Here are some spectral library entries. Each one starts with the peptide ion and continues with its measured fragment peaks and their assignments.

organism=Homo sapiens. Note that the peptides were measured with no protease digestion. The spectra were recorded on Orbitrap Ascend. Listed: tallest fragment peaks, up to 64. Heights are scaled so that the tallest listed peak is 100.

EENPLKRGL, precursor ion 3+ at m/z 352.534
110.072=6.6
120.081=6.9
129.066=4.4
129.102=13.2
132.102=2.4 y1
136.076=3.5
159.077=3.5
167.082=6.5
179.107=2.3
180.139=46.1
181.061=3.2
183.149=14.4
195.077=10.0
198.149=15.8
205.086=3.3
209.079=3.5
209.118=2.3
213.087=8.7
219.137=2.5
223.071=2.4
226.083=5.7
233.116=3.2
241.082=7.6 b2-H2O
247.133=3.2
250.144=3.0
254.175=12.3
262.893=2.6
265.107=3.1
265.143=10.6
275.093=2.7
278.116=20.4
285.689=11.7
289.106=2.5
292.093=4.7
293.136=4.0
293.167=2.3
293.706=4.6 y5++
294.208=4.8
296.126=14.3
306.171=4.4
310.104=3.8
334.142=41.2
334.166=5.7
334.202=3.1
334.881=6.1
335.022=3.0
335.112=5.0
345.225=7.4 y3
355.125=4.5 b3-H2O
399.755=2.7
473.320=51.0 y4
517.973=2.8
553.312=3.2
570.375=4.6
586.404=29.4 y5
596.390=2.7
598.336=3.7
609.833=2.9
683.458=100.0 y6
712.394=2.9
779.488=7.6
797.501=11.0 y7
882.170=3.3
908.533=22.2 y8-H2O
Chance of being right: 99%

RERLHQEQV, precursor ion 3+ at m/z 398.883
110.071=22.4 imm H
118.086=2.6 y1
136.076=2.0
183.113=6.6
187.144=2.4
199.074=1.8
221.631=2.9 b3++
229.119=5.2 y2-NH3
237.147=2.6
286.152=2.3 b2
288.961=1.8
303.180=2.6
305.492=1.8
308.173=4.3
311.495=2.2
319.141=5.6
324.191=3.1
338.189=2.2 b5-NH3++
338.705=4.3
339.176=2.4
354.515=2.5
355.215=5.1
381.529=5.9
387.205=3.4
387.535=4.9
393.541=2.7
402.217=3.8 b6-NH3++
405.176=3.0
435.710=2.2
436.209=4.6
441.194=2.1
442.248=2.4 b3
450.203=2.0
458.207=3.4
490.221=1.8
508.263=1.8
513.246=2.1
516.769=3.1
522.258=3.3
532.232=2.6
538.305=2.2 b4-NH3
540.243=7.1
540.743=16.9
604.468=2.2
664.401=20.8 a5
692.395=52.9 b5
733.351=6.5
759.336=3.0
760.340=7.3
761.344=12.3
792.457=18.2 a6
820.453=34.1 b6
898.396=7.0
904.477=12.4
921.503=32.3 a7
932.472=13.6 b7-NH3
949.497=100.0 b7
966.524=47.5
1032.539=9.4
1049.563=16.8 a8
1077.551=49.3 b8
1096.562=18.6
1113.590=7.8
1131.601=8.3
Chance of being right: 99%